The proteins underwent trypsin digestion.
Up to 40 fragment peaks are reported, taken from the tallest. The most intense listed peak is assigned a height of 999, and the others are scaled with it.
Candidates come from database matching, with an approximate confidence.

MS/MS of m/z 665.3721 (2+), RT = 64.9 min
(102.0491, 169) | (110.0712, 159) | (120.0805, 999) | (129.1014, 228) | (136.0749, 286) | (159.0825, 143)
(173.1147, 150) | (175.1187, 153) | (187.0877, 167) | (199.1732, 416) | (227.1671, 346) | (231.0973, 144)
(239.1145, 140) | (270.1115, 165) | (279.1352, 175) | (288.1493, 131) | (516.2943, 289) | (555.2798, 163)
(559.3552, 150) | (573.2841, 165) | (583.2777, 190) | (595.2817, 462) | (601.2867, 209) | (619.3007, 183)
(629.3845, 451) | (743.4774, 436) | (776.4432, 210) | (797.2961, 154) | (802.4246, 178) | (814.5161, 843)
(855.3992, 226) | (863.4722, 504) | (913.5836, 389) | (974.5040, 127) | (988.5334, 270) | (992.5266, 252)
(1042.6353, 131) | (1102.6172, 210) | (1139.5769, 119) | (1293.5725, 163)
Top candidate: DATEVALATLGLR, probability 99%
Modified residues: none
Calculated mass: 1328.7300 Da
Mass error: -0.2 ppm
Explained intensity: 22%
Measured neutral mass: 1328.730 Da
Residues the ladder does not order: D1-T3, L7-A8, T9-L12
Annotated peaks: 175.1187 is y1+, 270.1115 is b3-H2O+, 559.3552 is y5+, 743.4774 is y7+, 814.5161 is y8+, 913.5836 is y9+, 1042.6353 is y10+
Likely co-fragmented peptide: THNLEPYFESFINNLR [z=3] - 239.1145 is b2+, 595.2817 is b5+, 776.4432 is y6+, 855.3992 is b7+, 863.4722 is y7+